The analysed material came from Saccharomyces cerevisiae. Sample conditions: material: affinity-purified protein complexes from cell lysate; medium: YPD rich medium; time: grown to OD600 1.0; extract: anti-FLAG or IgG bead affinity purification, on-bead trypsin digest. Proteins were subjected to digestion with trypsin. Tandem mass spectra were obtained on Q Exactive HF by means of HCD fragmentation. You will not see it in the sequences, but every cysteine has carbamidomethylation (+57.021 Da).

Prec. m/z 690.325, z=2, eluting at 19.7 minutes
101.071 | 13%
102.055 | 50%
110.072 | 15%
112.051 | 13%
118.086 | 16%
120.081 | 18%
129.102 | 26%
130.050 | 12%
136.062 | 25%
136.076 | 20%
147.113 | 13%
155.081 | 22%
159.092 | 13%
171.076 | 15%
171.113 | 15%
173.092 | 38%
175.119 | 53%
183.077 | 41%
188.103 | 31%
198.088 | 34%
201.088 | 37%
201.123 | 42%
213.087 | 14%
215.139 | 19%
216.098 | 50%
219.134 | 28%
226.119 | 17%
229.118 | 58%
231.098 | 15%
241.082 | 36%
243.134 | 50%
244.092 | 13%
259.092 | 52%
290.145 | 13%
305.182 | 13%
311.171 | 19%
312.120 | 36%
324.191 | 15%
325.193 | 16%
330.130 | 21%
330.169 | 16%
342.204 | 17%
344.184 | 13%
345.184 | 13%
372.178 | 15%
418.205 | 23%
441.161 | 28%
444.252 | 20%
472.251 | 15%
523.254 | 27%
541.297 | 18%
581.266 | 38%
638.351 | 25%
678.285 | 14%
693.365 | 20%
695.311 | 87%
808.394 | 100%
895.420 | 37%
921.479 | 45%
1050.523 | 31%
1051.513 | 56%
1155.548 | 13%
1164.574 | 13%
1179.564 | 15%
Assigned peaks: y1 +R at 175.119 | y2 +D at 290.145 | y3 +Q at 418.205 | y4 +Y at 581.266 | y5 +N at 695.311 | y6 +L at 808.394 | y7 +L at 921.479 | y8 +E at 1050.523 | y9 +E at 1179.564 | b2 +EA at 201.088 | b3 +E at 330.130 | y5-NH3 at 678.285 | b2-H2O at 183.077 | b3-H2O at 312.120 | b4-H2O at 441.161 | a1 at 102.055 | a2 at 173.092 | internal EEL at 372.178 | immonium Q at 101.071 | immonium Y at 136.076
Proposed peptides: {"EAEELLNYQDR": 0.99}
PTMs: none; Monoisotopic mass: 1378.6365 Da; Bond coverage: 9 of 10; Organism: Saccharomyces cerevisiae; Residues the ladder does not order: E1-A2